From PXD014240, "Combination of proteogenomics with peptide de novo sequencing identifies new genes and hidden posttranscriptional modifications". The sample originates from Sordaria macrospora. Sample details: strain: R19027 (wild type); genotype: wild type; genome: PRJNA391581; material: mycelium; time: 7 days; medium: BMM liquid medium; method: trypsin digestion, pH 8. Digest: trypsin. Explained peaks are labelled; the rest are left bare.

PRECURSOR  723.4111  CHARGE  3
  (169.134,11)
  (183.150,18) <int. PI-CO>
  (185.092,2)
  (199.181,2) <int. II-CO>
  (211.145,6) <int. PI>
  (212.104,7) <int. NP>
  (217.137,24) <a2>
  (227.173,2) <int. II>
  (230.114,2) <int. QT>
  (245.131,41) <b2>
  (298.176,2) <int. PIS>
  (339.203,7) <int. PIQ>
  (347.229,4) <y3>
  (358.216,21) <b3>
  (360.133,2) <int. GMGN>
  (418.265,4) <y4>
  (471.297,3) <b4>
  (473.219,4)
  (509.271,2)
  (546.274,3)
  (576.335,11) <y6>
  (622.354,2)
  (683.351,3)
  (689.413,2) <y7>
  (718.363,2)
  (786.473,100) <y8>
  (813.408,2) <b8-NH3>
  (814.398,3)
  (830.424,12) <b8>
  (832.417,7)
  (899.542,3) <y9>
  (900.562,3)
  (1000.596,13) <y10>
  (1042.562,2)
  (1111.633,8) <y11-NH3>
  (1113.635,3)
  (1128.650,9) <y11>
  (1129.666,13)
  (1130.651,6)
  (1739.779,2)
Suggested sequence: IMIIGMGNPIQTLPISAASLK [firm]
PTMs: none | Molecular formula: C97H170N24O27S2 | Intensity explained: 82% | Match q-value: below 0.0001 | Source protein: Enoyl reductase (ER) domain-containing protein (SMACR_06812, A0A8S8ZI93) | Neutral mass: 2167.211 Da | Order not fixed by the main ion series: I1-M2, G5-N8, P9-I10, S16-A17, S19-K21